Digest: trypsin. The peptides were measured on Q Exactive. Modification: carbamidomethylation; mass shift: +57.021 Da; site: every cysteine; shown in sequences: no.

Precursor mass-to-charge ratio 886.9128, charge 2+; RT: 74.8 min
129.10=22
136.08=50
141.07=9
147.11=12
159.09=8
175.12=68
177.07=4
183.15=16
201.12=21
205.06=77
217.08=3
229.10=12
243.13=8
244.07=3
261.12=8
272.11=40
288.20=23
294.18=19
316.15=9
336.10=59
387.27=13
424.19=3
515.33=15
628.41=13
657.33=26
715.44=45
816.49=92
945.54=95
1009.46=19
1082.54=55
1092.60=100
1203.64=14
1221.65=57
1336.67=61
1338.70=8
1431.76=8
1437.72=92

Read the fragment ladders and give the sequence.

The precursor ion (m/z 886.9128, charge 2+) has a neutral mass of 1771.811 Da.

y ions, from the C-terminus, starting at water plus a proton (19.018):
y1 175.12: +156.10 = R
y2 288.20: +113.08 = L/I
y3 387.27: +99.07 = V
y4 515.33: +128.06 = Q
y5 628.41: +113.08 = L/I
y6 715.44: +87.03 = S
y7 816.49: +101.05 = T
y8 945.54: +129.05 = E
y9 1092.60: +147.06 = F
y10 1221.65: +129.05 = E
y11 1336.67: +115.02 = D
y12 1437.72: +101.05 = T
From the last y ion to the intact peptide (MH+): 335.10 = a gap of unknown composition

We read the b series from the N-terminus, starting from a proton (1.007):
b2 205.06: +204.05 = a gap that may be G + M(+15.99) (this step gives no order)
b3 336.10: +131.04 = M

Putting the steps together: <204.05>MTDEFETSLQVLR. This is not a full sequence. L = Leu or Ile.

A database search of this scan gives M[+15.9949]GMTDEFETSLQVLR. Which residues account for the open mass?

The gap of 204.05 is M[+15.9949]G, calculated 204.057.
The peptide's calculated mass is 1771.812 Da.

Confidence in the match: fairly high
Assigned peaks: {"141.07": "b2-CH4SO", "175.12": "y1", "177.07": "a2", "201.12": "internal-SL", "205.06": "b2", "217.08": "internal-TD", "272.11": "b3-CH4SO", "288.20": "y2", "336.10": "b3", "387.27": "y3", "515.33": "y4", "628.41": "y5", "715.44": "y6", "816.49": "y7", "945.54": "y8", "1092.60": "y9", "1203.64": "y10-H2O", "1221.65": "y10", "1336.67": "y11", "1437.72": "y12"}